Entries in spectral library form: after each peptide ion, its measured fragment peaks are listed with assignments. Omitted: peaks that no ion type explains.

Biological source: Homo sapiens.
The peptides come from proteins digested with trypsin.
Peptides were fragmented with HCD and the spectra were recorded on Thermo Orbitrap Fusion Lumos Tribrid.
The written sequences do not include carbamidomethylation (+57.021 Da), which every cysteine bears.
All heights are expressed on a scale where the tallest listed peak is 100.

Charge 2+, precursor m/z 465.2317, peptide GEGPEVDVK
* (84.044, 40) immonium E-H2O
* (84.081, 73) immonium K-NH3
* (102.055, 46) immonium E
* (129.102, 76) y(1)-H2O
* (130.086, 42) y(1)-NH3
* (147.112, 100) y(1)
* (159.076, 99) a(2)
* (187.071, 47) b(2)
* (246.181, 82) y(2)
* (361.208, 30) y(3)
* (460.275, 28) y(4)
Confidence: secure

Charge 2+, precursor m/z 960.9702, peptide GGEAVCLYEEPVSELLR
* (115.050, 16) b(2)
* (133.043, 7) immonium C(cam)
* (136.075, 7) immonium Y
* (175.119, 24) y(1)
* (187.071, 5) internal GE
* (201.087, 23) internal EA
* (244.092, 38) b(3)
* (246.127, 21) internal CL-CO
* (258.107, 12) internal GEA
* (260.106, 8) internal VC
* (274.123, 11) internal CL
* (288.203, 6) y(2)
* (293.113, 7) internal YE
* (315.130, 45) b(4)
* (331.143, 10) internal AVC
* (386.205, 11) a(5)
* (401.289, 12) y(3)
* (413.204, 7) internal EPVS
* (414.197, 9) b(5)
* (437.186, 6) internal CLY
* (617.361, 9) y(5)
* (796.463, 10) y(7)-NH3
* (813.485, 100) y(7)
* (924.518, 7) y(8)-H2O
* (942.523, 44) y(8)
* (1053.559, 7) y(9)-H2O
* (1071.568, 58) y(9)
* (1234.630, 72) y(10)
* (1347.716, 36) y(11)
* (1507.744, 45) y(12)
Confidence: secure

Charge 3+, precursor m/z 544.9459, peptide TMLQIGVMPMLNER
* (101.071, 4) immonium Q
* (104.053, 17) immonium M
* (129.101, 4) internal GV-CO
* (157.097, 11) internal GV
* (175.118, 11) y(1)
* (205.100, 14) a(2)
* (233.094, 6) b(2)
* (242.150, 12) internal LQ
* (346.180, 5) b(3)
* (380.194, 15) y(6) 2+
* (418.204, 7) y(3)
* (474.240, 6) b(4)
* (531.287, 25) y(4)
* (644.341, 7) b(6)
* (662.329, 28) y(5)
* (742.358, 6) y(6)-NH3
* (759.381, 100) y(6)
Confidence: secure